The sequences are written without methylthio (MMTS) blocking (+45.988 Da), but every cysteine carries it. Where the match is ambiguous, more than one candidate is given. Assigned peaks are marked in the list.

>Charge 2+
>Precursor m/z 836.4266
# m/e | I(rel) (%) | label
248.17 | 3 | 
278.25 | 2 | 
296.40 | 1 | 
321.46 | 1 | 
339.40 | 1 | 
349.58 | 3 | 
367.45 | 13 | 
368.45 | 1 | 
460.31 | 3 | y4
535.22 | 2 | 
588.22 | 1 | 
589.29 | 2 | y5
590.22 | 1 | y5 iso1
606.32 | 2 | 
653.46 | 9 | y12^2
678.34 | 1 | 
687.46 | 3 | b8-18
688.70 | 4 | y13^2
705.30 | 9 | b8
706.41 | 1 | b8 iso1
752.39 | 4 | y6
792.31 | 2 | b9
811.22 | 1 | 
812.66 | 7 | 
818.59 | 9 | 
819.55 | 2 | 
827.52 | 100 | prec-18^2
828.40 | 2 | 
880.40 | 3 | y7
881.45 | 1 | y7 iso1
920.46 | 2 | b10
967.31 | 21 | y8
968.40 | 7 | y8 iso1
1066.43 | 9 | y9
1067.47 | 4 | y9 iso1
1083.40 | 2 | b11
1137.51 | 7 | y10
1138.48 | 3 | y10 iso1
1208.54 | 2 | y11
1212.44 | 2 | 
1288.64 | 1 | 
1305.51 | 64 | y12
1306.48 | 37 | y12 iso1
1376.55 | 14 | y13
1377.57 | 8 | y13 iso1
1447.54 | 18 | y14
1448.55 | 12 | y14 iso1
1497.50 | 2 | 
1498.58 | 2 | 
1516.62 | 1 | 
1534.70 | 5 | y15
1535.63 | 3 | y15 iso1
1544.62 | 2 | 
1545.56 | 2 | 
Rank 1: HSAAPAAVSQYETALR - 0.99
Mods: none
Chemical formula: C72H114N22O24
Monoisotopic mass: 1670.8376 Da
Error: +0.6 ppm
Stretches of unproven order: T13-R16

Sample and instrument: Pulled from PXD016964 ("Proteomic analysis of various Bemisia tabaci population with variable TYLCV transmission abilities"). This one is from Bemisia tabaci. Sample conditions: material: whole adult insects; medium: cotton seedlings. The protease used was trypsin. Instrument: LTQ Orbitrap Velos. Expect fragment mass errors of up to 0.5 m/z.